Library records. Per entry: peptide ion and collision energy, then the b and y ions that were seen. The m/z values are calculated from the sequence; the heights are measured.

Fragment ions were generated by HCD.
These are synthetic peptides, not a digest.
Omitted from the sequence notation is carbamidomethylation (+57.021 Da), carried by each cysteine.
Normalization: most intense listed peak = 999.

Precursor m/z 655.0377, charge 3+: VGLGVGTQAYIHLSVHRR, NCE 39
157.0972 271 b2
175.1190 999 y1
270.1812 88 b3
327.2027 140 b4
452.7648 113 y7^2+
590.8385 81 y9^2+
626.3571 120 y10^2+
655.3668 523 b13^2+
740.9102 117 y12^2+
769.4210 888 y13^2+
818.9551 205 y14^2+
847.4659 574 y15^2+
904.0079 90 y16^2+
932.5187 250 y17^2+

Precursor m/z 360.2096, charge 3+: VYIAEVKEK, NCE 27
147.1128 37 y1
252.1630 35 y4^2+
263.1390 75 b2
276.1554 58 y2
316.6843 13 y5^2+
352.2029 99 y6^2+
376.2231 10 b3
404.2504 123 y3
408.7449 159 y7^2+
490.2766 68 y8^2+
503.3188 165 y4
576.3028 9 b5
632.3614 249 y5
703.3985 999 y6
816.4825 88 y7

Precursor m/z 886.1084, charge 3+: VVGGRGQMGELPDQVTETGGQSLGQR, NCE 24
175.1190 107 y1
199.1441 104 b2
256.1656 14 b3
303.1775 61 y2
313.1870 5 b4
360.1990 470 y3
401.7119 4 y8^2+
421.7187 8 b9^2+
452.2358 81 y9^2+
469.2881 33 b5
473.2831 141 y4
486.2400 180 b10^2+
516.7571 26 y10^2+
526.3096 14 b6
542.7820 150 b11^2+
560.3151 294 y5
567.2809 130 y11^2+
591.3084 38 b12^2+
616.8151 30 y12^2+
648.8219 50 b13^2+
654.3682 84 b7
680.8444 40 y13^2+
688.3737 94 y6
712.8512 456 b14^2+
745.3951 291 y7
762.3854 469 b15^2+
785.4087 138 b8
786.8843 650 y15^2+
802.4166 712 y8
812.9092 136 b16^2+
842.4301 39 b9
843.4263 141 y16^2+
877.4305 72 b17^2+
903.4643 559 y9
927.9543 73 b18^2+
936.4583 13 y18^2+
956.4651 22 b19^2+
971.4727 353 b10
984.9758 17 b20^2+
1001.9786 6 y19^2+
1032.5068 307 y10
1049.0051 18 b21^2+
1084.5568 999 b11
1092.5211 14 b22^2+
1133.5546 745 y11
1149.0631 13 b23^2+
1177.5739 6 b24^2+
1229.5906 75 y24^2+
1232.6229 140 y12
1241.6031 7 b25^2+
1296.6365 81 b13
1360.6815 30 y13
1424.6951 59 b14
1475.7085 23 y14
1523.7634 82 b15
1572.7612 99 y15
1624.8112 12 b16

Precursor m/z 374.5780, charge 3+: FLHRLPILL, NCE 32
132.1019 999 y1
245.1860 156 y2
261.1598 109 b2
277.6635 297 b4^2+
334.2056 746 b5^2+
382.7319 904 b6^2+
398.2187 68 b3
439.2740 98 b7^2+
554.3198 634 b4
667.4039 979 b5
764.4566 70 b6
877.5406 393 b7

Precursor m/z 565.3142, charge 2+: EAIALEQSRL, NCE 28
132.1019 4 y1
201.0870 340 b2
288.2030 22 y2
314.1711 162 b3
316.6718 5 y5^2+
373.2138 22 y6^2+
375.2350 83 y3
385.2082 83 b4
408.7323 9 y7^2+
465.2744 12 y8^2+
498.2922 8 b5
503.2936 262 y4
632.3362 693 y5
745.4203 654 y6
816.4574 999 y7
929.5414 199 y8
998.5266 4 b9
1000.5786 16 y9

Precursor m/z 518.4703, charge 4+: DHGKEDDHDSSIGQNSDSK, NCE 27
147.1128 72 y1
234.1448 312 y2
253.0931 141 b2
368.1670 122 y7^2+
408.4902 143 b11^3+
436.2038 268 y4
550.2467 778 y5
612.2316 999 b11^2+
613.2455 269 b17^3+
668.7736 185 b12^2+
678.3053 246 y6
697.2844 610 b13^2+
735.3268 491 y7
761.3137 137 b14^2+

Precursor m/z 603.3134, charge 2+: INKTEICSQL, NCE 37
132.1019 552 y1
228.1343 566 b2
260.1605 356 y2
347.1925 201 y3
350.2054 53 b6^2+
356.2292 356 b3
430.2207 54 b7^2+
457.2769 345 b4
507.2232 205 y4
586.3195 999 b5
620.3073 110 y5
699.4036 555 b6
749.3498 30 y6
850.3975 165 y7
859.4342 136 b7
946.4662 62 b8
978.4924 131 y8
1074.5248 51 b9
1092.5354 134 y9

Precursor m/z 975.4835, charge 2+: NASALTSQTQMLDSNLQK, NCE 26
186.0873 280 b2
344.1565 335 b4
457.2405 176 b5
589.3304 382 y5
704.3574 348 y6
817.4414 314 y7
874.4265 120 b9
948.4819 347 y8
1076.5405 336 y9
1177.5881 615 y10
1305.6467 205 y11
1392.6787 722 y12
1493.7264 999 y13
1606.8105 334 y14

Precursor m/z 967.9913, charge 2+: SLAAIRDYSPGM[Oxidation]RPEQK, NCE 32
147.1128 94 y1
201.1234 138 b2
272.1605 493 b3
275.1714 106 y2
343.1976 445 b4
456.2816 99 b5
501.2667 389 y4
612.3828 229 b6
717.8616 305 b13^2+
727.4097 999 b7
740.3541 94 y12^2+
830.9092 513 b15^2+
832.4147 135 y14^2+
890.4730 144 b8
894.9385 269 b16^2+
958.4775 357 y8
977.5051 506 b9
1045.5095 123 y9
1131.5793 93 b11
1208.5729 337 y10
1323.5997 139 y11

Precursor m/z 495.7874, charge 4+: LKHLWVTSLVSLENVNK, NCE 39
127.0866 81 b3^3+
147.1128 531 y1
242.1863 134 b2
261.1557 999 y2
379.2452 65 b3
422.2519 115 b11^3+
439.7660 110 b7^2+
451.7507 104 y8^2+
474.2671 786 y4
483.2820 240 b8^2+
492.3293 145 b4
539.8240 157 b9^2+
589.3582 98 b10^2+
603.3097 883 y5
678.4086 174 b5
716.3937 227 y6
777.4770 192 b6
803.4258 563 y7
902.4942 98 y8
965.5567 231 b8
1078.6407 177 b9